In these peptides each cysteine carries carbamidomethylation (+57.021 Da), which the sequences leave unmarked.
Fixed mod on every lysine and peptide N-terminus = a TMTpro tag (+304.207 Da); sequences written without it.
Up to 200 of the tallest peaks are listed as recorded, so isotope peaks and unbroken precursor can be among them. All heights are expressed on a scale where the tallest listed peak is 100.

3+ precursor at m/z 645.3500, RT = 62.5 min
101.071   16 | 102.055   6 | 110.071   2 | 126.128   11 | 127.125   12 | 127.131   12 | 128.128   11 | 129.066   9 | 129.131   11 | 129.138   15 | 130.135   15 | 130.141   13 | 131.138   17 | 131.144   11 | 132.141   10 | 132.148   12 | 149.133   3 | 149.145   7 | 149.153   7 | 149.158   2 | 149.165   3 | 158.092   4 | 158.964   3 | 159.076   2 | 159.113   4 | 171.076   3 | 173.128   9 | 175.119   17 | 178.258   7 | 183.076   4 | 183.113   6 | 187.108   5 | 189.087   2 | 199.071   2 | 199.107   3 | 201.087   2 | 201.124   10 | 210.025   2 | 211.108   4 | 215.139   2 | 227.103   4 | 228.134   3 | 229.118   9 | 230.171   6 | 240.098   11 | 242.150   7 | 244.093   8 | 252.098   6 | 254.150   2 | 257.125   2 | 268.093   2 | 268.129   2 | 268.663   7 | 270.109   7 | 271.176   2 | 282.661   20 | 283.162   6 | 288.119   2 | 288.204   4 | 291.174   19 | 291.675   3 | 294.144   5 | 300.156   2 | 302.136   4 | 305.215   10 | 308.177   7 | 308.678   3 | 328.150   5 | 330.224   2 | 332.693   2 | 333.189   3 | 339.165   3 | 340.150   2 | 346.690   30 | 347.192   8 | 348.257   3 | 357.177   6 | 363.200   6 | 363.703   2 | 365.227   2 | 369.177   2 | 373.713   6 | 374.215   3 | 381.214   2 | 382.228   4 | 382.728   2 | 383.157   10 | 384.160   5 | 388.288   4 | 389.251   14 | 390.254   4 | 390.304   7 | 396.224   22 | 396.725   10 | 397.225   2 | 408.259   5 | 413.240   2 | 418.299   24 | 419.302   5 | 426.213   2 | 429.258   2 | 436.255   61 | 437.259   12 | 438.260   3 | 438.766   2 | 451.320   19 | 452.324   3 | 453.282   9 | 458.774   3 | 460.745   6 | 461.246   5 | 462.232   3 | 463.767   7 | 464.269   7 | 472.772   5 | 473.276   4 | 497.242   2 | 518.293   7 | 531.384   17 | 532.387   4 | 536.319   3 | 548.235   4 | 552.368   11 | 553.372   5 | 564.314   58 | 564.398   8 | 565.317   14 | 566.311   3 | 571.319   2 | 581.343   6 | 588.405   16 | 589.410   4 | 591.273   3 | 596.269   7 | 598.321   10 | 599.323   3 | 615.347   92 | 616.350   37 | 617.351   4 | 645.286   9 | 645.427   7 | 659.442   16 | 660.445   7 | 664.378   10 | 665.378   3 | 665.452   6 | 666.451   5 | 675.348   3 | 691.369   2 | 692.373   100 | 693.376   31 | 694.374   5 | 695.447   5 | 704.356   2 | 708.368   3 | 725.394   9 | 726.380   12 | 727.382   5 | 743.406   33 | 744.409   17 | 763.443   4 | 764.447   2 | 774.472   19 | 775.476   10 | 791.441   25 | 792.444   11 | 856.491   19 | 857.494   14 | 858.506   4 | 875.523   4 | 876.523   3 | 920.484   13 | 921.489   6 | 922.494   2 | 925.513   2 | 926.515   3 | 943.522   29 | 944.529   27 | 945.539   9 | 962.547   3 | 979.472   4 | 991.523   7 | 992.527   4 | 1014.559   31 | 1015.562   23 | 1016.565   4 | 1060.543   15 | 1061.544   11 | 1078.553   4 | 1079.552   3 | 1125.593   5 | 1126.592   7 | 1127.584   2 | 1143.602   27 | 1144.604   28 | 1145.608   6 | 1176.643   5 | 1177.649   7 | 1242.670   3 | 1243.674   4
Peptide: MQQVEASLQPETLR
Match confidence: secure, 99%
Precursor mass error: +0.9 ppm | Cleavages seen: 13 of 13 | Neutral mass: 1933.028 Da | Residues whose order the peaks leave open: none
Peak identities: 101.07 -> immonium Q, 102.06 -> immonium E, 126.13 -> reporter ion, 127.13 -> reporter ion, 127.13 -> reporter ion, 128.13 -> reporter ion, 129.13 -> reporter ion, 129.14 -> reporter ion, 130.14 -> reporter ion, 130.14 -> reporter ion, 131.14 -> reporter ion, 131.14 -> reporter ion, 132.14 -> reporter ion, 132.15 -> reporter ion, 158.09 -> y1-NH3, 159.08 -> int AS, 173.13 -> int SL-CO, 175.12 -> y1, 183.08 -> int EA-H2O, 183.11 -> int SL-H2O, 199.11 -> int PE-CO, 201.09 -> int EA, 201.12 -> int SL, 211.11 -> int VE-H2O, 215.14 -> int TL, 227.10 -> int PE, 228.13 -> int QV, 229.12 -> int VE, 242.15 -> int LQ, 257.13 -> int QQ, 270.11 -> int EAS-H2O, 271.18 -> y2-NH3, 288.12 -> int EAS, 288.20 -> y2, 300.16 -> int VEA, 305.22 -> intact tag, 308.18 -> y5++, 308.68 -> y5++ isotope, 328.15 -> int PET, 339.17 -> int QVE-H2O, 357.18 -> int QVE, 363.20 -> y6-H2O++, 363.70 -> y6-H2O++ isotope, 389.25 -> y3, 390.25 -> y3 isotope, 408.26 -> a1, 436.26 -> b1, 437.26 -> b1 isotope, 438.26 -> b1 2nd isotope, 518.29 -> y4, 536.32 -> a2, 564.31 -> b2, 565.32 -> b2 isotope, 598.32 -> y5-NH3, 599.32 -> y5-NH3 isotope, 615.35 -> y5, 616.35 -> y5 isotope, 617.35 -> y5 2nd isotope, 664.38 -> a3, 665.38 -> a3 isotope, 675.35 -> b3-NH3, 692.37 -> b3, 693.38 -> b3 isotope, 694.37 -> b3 2nd isotope, 725.39 -> y6-H2O, 726.38 -> y6-NH3, 727.38 -> y6-NH3 isotope, 743.41 -> y6, 744.41 -> y6 isotope, 763.44 -> a4, 764.45 -> a4 isotope, 791.44 -> b4, 792.44 -> b4 isotope, 856.49 -> y7, 857.49 -> y7 isotope, 920.48 -> b5, 921.49 -> b5 isotope, 922.49 -> b5 2nd isotope, 925.51 -> y8-H2O, 943.52 -> y8, 944.53 -> y8 isotope, 945.54 -> y8 2nd isotope, 991.52 -> b6, 992.53 -> b6 isotope, 1014.56 -> y9, 1015.56 -> y9 isotope, 1016.57 -> y9 2nd isotope, 1060.54 -> b7-H2O, 1061.54 -> b7-H2O isotope, 1078.55 -> b7, 1079.55 -> b7 isotope, 1125.59 -> y10-H2O, 1143.60 -> y10, 1144.60 -> y10 isotope, 1145.61 -> y10 2nd isotope, 1242.67 -> y11, 1243.67 -> y11 isotope

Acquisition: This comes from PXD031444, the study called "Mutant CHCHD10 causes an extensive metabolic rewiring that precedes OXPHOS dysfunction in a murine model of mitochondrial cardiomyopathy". The sample originates from Mus musculus. Sample details: material: heart. Proteins were digested with trypsin. Fragmentation was carried out by HCD, with Orbitrap Fusion Lumos as the instrument.